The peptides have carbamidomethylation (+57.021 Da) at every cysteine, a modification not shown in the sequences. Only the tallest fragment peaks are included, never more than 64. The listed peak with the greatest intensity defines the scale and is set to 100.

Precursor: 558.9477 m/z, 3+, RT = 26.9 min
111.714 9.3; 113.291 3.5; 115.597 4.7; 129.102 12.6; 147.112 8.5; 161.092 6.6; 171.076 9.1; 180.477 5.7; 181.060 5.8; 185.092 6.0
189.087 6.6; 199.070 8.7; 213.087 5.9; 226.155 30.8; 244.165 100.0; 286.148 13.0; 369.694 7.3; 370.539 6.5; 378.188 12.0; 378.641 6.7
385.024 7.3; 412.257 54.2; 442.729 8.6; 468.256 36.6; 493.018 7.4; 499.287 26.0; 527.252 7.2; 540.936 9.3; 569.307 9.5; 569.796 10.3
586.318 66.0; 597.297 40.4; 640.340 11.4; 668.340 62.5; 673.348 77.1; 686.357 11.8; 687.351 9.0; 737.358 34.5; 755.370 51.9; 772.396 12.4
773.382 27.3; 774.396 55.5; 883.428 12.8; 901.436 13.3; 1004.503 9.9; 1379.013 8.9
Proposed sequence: ESLREASQTSSSPAPK
Posterior probability: 99%
Next best: none close
Calculated mass: 1673.8220 Da
Explained intensity: 77%
Backbone bonds with an ion: 8 of 15
From protein: G1/S-specific cyclin-D3 (CCND3, P30281)
Neutral mass: 1673.821 Da
Peaks accounted for: 147.112 [y1 +K] | 244.165 [y2 +P] | 412.257 [y4 +PA] | 499.287 [y5 +S] | 586.318 [y6 +S] | 673.348 [y7 +S] | 774.396 [y8 +T] | 773.382 [b7] | 901.436 [b8 +Q] | 129.102 [y1-H2O] | 226.155 [y2-H2O] | 442.729 [y9-H2O++] | 199.070 [b2-H2O] | 468.256 [b4-H2O] | 597.297 [b5-H2O] | 668.340 [b6-H2O] | 755.370 [b7-H2O] | 378.188 [b7-H2O++] | 883.428 [b8-H2O] | 189.087 [a2] | 185.092 [internal SP] | 286.148 [internal RE]

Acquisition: The sample was prepared from Homo sapiens. Digest: trypsin. These are HCD spectra.